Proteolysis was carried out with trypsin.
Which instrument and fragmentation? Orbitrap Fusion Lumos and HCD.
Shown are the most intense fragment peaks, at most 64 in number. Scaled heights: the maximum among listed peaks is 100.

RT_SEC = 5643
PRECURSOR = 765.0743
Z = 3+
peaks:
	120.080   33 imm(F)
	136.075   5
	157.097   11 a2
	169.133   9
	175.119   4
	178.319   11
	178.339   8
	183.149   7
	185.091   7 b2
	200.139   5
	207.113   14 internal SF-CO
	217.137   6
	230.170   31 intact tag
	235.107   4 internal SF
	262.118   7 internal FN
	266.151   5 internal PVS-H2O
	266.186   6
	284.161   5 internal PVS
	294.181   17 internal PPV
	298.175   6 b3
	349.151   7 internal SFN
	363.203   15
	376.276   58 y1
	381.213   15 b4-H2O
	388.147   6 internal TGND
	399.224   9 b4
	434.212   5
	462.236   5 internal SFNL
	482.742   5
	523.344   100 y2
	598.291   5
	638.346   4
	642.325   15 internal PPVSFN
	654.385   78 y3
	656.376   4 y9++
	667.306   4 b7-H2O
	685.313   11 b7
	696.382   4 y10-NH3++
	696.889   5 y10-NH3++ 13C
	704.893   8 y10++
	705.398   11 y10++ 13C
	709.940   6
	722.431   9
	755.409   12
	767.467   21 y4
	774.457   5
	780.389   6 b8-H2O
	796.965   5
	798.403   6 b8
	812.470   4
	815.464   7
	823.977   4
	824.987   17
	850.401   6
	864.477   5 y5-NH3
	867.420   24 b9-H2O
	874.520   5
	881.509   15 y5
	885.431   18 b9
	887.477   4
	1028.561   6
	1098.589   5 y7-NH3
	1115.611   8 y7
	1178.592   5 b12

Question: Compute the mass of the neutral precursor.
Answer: It comes to 2292.201 Da, via (m/z − 1.00728) × 3.

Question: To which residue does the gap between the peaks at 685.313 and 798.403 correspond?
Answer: Observed 113.090, residue mass 113.084, matched to leucine or isoleucine (L/I).

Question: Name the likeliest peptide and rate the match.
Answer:
  SPITGNDLSPPVSFNLMFK(tmt)	0.99

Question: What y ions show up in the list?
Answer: y1, y2, y3, y4, y5, y7, y9 and y10.

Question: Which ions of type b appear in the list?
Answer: b2, b3, b4, b7, b8, b9 and b12.